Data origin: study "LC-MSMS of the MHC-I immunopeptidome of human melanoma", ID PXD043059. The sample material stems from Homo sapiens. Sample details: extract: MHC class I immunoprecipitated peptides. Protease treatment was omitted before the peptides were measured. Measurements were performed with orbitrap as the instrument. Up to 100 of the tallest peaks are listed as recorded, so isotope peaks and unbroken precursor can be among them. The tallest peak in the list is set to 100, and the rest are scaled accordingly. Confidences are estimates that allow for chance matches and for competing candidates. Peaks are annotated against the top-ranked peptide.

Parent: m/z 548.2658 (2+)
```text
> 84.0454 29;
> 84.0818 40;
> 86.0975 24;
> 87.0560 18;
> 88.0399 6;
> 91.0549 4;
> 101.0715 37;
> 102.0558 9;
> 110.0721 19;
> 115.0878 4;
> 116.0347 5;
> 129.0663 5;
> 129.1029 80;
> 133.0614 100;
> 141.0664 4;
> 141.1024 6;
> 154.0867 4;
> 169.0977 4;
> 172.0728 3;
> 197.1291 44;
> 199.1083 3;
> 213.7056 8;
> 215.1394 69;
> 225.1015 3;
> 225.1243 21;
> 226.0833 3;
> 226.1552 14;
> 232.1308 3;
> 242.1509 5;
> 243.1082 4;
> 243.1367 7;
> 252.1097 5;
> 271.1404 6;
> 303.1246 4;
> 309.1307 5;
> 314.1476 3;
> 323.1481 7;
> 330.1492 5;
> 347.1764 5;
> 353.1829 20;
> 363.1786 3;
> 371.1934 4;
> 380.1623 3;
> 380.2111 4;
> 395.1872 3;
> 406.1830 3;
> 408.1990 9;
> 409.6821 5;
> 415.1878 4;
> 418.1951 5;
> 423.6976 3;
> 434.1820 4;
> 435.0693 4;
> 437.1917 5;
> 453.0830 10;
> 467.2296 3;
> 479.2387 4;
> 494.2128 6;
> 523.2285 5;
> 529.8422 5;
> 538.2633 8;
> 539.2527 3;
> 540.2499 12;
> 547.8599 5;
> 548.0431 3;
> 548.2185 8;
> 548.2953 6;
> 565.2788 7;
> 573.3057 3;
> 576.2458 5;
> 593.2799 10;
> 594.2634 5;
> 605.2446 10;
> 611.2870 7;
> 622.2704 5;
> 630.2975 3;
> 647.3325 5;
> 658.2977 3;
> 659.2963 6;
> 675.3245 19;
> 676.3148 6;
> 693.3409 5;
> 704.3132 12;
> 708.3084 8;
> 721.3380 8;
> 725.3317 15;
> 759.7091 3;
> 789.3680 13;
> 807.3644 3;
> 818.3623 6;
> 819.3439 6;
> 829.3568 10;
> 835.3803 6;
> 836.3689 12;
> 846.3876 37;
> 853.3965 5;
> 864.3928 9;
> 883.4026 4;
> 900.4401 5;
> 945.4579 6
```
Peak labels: y1 at 133.0614, y2 at 232.1308, y5 at 540.2499, y6 at 611.2870, y7 at 725.3317, y8 at 853.3965, b2 at 243.1367, b3 at 371.1934, b6 at 693.3409, b6++ at 347.1764, b7 at 807.3644, b8 at 864.3928, y1-NH3 at 116.0347, y3-H2O at 271.1404, y5-NH3 at 523.2285, y6-NH3 at 594.2634, y7-NH3 at 708.3084, y8-NH3 at 836.3689, b2-H2O at 225.1243, b3-H2O at 353.1829, b4-H2O at 467.2296, b5-H2O at 538.2633, b6-H2O at 675.3245, b6-NH3 at 676.3148, b7-H2O at 789.3680, b7-H2O++ at 395.1872, b8-H2O at 846.3876, b8-H2O++ at 423.6976, b9-H2O at 945.4579, a1 at 102.0558, a2 at 215.1394, parent-H2O++ at 539.2527, internal-NG at 172.0728, internal-LQ at 242.1509, internal-QN at 243.1082, internal-HN at 252.1097, internal-HNG at 309.1307, internal-QNA at 314.1476, internal-NAH at 323.1481, internal-HNGV at 408.1990, internal-NAHN at 437.1917, imm(E-H2O) at 84.0454, imm(L/I) at 86.0975, imm(N) at 87.0560, imm(Q) at 101.0715, imm(H) at 110.0721
Proposed sequence: ELQNAHNGVN [secure]
Modified residues: none; Chemical formula: C44H70N16O17; Precursor mass error: +6.0 ppm; Explained intensity: 58%; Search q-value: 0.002; Organism: Homo sapiens; Precursor neutral mass: 1094.517 Da; Stretches of unproven order: E1-L2